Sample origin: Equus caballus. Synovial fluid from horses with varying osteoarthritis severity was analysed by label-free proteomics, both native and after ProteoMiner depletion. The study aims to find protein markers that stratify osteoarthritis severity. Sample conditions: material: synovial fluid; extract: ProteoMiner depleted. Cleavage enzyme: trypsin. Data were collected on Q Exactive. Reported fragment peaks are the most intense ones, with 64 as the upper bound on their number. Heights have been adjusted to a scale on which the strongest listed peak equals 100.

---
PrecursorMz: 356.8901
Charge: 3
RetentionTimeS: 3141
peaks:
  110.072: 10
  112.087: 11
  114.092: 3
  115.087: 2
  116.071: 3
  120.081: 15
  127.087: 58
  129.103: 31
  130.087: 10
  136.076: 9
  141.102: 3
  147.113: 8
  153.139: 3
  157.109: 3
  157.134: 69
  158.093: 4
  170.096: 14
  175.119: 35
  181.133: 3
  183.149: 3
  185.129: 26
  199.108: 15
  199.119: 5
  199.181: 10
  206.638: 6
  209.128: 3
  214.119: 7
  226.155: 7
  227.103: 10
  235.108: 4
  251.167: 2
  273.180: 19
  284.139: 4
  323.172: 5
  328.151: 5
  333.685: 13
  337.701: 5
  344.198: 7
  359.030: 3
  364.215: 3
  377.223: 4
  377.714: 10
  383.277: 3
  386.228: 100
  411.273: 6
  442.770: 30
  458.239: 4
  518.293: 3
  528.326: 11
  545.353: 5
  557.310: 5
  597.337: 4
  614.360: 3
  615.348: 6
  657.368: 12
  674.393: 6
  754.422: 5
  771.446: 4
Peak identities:
y1+	147.113
y4+	545.353
y4++	273.180
y5+	674.393
y5++	337.701
y6+	771.446
y6++	386.228
y7++	442.770
b2+	185.129
y1-H2O+	129.103
y1-NH3+	130.087
y4-NH3+	528.326
y5-NH3+	657.368
y6-NH3+	754.422
y6-H2O++	377.223
y6-NH3++	377.714
a2+	157.134
int. PE-CO	199.108
int. PE	227.103
R-NH3 immonium	112.087
Sequences that fit:
#1 ALIPENRKK, probability 0.80
#2 ALIPEKRNK, probability 0.10
The fragments do not clearly separate these candidates.
Measured neutral mass: 1067.648 Da